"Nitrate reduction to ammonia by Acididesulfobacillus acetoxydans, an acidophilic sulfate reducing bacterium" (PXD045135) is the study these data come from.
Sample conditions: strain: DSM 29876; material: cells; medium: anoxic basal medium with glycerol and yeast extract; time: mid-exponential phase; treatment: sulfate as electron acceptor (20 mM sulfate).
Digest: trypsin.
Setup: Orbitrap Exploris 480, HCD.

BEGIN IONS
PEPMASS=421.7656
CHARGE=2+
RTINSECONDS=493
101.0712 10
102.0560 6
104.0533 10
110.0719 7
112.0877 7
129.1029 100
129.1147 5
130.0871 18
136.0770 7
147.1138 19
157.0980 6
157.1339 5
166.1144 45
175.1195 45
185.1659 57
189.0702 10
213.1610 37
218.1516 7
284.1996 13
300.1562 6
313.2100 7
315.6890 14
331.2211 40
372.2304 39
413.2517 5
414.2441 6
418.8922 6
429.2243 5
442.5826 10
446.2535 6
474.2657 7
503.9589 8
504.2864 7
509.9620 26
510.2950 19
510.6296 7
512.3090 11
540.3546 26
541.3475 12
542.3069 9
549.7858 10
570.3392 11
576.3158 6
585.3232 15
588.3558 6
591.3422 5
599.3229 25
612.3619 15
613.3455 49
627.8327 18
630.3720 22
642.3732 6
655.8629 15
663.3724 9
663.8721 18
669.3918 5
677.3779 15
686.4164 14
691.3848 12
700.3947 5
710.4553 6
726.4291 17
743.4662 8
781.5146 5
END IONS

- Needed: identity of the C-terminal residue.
  Arginine, i.e. R.

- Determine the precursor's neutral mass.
  In daltons, 841.517, from (m/z − 1.00728) × 2.

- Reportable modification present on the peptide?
  No.

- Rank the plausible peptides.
  VLAIDRR
Confidence: 99%

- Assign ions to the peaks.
  Imm-R-NH3 (112.0877) | Imm-R (129.1147) | y1 (175.1195) | a2 (185.1659) | b2 (213.1610) | b3 (284.1996) | int(AID) (300.1562) | y2-H2O (313.2100) | y5(2+) (315.6890) | y2 (331.2211) | y6(2+) (372.2304) | precursor-NH3(2+) (413.2517) | y3-NH3 (429.2243) | y3 (446.2535) | b5 (512.3090) | y4-NH3 (542.3069) | y5-H2O (612.3619) | y5-NH3 (613.3455) | y5 (630.3720) | y6-NH3 (726.4291) | y6 (743.4662)

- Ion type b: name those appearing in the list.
  b2, b3 and b5.